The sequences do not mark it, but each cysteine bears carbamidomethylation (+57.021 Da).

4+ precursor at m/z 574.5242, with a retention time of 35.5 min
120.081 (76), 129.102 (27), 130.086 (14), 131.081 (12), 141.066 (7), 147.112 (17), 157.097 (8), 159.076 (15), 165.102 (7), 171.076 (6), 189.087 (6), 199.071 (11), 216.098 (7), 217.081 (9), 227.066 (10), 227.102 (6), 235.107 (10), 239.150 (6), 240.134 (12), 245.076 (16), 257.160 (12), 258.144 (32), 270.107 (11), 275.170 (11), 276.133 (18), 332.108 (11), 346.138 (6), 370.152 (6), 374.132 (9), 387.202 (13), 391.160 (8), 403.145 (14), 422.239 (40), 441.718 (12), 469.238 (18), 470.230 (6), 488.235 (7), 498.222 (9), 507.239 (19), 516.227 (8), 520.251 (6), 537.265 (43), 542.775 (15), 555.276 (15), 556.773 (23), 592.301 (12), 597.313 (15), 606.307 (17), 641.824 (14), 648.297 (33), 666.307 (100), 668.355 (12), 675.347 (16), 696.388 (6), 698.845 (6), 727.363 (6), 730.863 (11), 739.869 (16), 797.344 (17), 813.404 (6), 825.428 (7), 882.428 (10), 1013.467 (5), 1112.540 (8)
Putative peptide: ASEDLKTHMVVANTMEDFQK picked at isotope +1
Assignment confidence: 90%
Modified residues: none
Molecular formula: C97H156N26O34S2
Backbone bonds with an ion: 15 of 19
Order not fixed by the main ion series: A1-S2, E3-D4, K6-H8
Fragment annotation:
120.081 → immonium F
129.102 → y1-H2O
130.086 → y1-NH3
131.081 → a2
141.066 → b2-H2O
147.112 → y1
159.076 → b2
189.087 → int. SE-CO
199.071 → int. SE-H2O
216.098 → int. NT
217.081 → int. SE
227.066 → int. ED-H2O
245.076 → int. ED
257.160 → y2-H2O
258.144 → y2-NH3
270.107 → b3-H2O
275.170 → y2
276.133 → int. FQ
332.108 → int. SED
370.152 → int. THM
391.160 → int. DFQ
403.145 → b4
422.239 → y3
441.718 → b8^2+
488.235 → a5
498.222 → b5-H2O
507.239 → b9^2+
516.227 → b5
537.265 → y4
556.773 → b10^2+
606.307 → b11^2+
641.824 → b12^2+
648.297 → y5-H2O
666.307 → y5
698.845 → b13^2+
727.363 → b7-H2O
797.344 → y6
882.428 → b8
1013.467 → b9
1112.540 → b10

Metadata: The material is from Homo sapiens. Digestion: trypsin. Fragmentation technique: HCD.